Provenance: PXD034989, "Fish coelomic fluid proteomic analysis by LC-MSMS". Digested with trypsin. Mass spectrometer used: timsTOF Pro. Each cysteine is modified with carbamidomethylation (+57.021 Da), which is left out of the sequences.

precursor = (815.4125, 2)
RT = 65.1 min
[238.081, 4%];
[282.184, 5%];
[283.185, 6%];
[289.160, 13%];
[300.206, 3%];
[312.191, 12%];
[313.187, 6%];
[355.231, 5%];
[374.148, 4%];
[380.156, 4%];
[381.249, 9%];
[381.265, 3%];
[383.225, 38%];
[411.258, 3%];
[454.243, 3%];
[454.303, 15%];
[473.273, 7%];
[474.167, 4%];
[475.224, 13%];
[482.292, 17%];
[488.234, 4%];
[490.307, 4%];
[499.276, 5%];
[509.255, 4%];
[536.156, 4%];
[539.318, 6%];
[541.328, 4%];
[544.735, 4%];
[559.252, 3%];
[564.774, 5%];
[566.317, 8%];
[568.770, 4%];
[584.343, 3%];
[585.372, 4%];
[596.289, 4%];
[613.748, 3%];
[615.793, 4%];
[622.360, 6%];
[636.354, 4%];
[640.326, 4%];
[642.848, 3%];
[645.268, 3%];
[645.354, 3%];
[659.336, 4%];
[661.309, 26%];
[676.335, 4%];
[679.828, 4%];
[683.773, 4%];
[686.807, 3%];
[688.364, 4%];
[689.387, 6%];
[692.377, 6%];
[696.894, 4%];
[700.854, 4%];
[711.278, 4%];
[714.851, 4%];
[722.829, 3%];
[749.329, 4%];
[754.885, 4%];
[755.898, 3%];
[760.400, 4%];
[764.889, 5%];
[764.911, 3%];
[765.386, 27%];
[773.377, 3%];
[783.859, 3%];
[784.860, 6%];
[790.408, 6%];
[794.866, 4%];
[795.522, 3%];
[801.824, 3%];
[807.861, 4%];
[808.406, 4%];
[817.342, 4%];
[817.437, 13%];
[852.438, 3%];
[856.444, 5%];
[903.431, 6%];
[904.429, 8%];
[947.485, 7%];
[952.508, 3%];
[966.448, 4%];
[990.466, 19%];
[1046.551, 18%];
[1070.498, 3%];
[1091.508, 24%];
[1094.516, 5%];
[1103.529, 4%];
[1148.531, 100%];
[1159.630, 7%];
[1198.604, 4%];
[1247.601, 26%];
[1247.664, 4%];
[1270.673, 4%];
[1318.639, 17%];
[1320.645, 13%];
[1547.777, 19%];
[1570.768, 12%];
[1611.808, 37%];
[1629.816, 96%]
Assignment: TPLAVGTSELWGENR (near certain, 99%)
Modified residues: none | Formula: C71H112N20O24 | Precursor mass error: -3.3 ppm | Bonds covered: 11 of 14 | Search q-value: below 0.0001 | Source protein: Zona pellucida protein AX 4 isoform X1 (zpax4, A0A6P6PNG0) | Position in protein: 582-596 | Order not shown by the fragments: P2-L3, G12-E13, N14-R15
Interpreted peaks: 289.160 = y2; 312.191 = b3; 355.231 = a4; 381.249 = int PLAV; 383.225 = b4; 454.303 = a5; 475.224 = y4; 482.292 = b5; 539.318 = b6; 615.793 = y11-NH3^2; 622.360 = b7-H2O; 661.309 = y5; 764.889 = y14^2; 856.444 = b9; 903.431 = y7; 990.466 = y8; 1091.508 = y9; 1148.531 = y10; 1247.601 = y11; 1318.639 = y12; 1629.816 = precursor
Probable co-eluting peptide: AIASQIVEEQAFPVK (2+), giving 584.343 = b6; 947.485 = y8; 1046.551 = y9; 1159.630 = y10